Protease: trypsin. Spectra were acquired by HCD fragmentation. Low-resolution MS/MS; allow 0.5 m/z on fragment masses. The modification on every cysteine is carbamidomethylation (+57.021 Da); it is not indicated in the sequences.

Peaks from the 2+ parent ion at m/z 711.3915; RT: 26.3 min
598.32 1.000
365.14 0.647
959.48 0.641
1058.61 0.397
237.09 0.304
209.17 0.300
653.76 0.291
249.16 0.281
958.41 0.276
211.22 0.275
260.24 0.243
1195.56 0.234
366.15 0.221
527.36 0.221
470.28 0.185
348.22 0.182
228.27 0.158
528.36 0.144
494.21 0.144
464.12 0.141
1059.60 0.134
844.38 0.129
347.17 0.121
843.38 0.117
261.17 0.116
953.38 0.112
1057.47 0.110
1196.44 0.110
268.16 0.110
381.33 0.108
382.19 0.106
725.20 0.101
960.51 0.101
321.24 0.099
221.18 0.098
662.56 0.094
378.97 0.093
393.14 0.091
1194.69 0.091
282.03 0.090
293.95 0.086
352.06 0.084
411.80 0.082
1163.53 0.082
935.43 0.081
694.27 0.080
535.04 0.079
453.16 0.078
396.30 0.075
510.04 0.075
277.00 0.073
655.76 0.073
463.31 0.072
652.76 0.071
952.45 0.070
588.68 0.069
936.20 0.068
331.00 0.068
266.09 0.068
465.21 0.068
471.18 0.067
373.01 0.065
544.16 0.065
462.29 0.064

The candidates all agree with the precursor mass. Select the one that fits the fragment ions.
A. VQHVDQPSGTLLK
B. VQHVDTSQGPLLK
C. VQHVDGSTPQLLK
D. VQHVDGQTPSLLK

B

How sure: confident
Ion assignments:
y2 +LK: 260.24
y3 +L: 373.01
y4 +P: 470.28
y5 +G: 527.36
y8 +TSQ: 843.38
y9 +D: 958.41
y10 +V: 1057.47
y11 +H: 1194.69
y11 2+: 598.32
b2 +VQ: 228.27
b3 +H: 365.14
b4 +V: 464.12
b9: 952.45
y4-NH3: 453.16
y12-H2O 2+: 652.76
b2-NH3: 211.22
b3-H2O: 347.17
b3-NH3: 348.22
b9-NH3: 935.43
b3 M+1: 366.15
y4 M+1: 471.18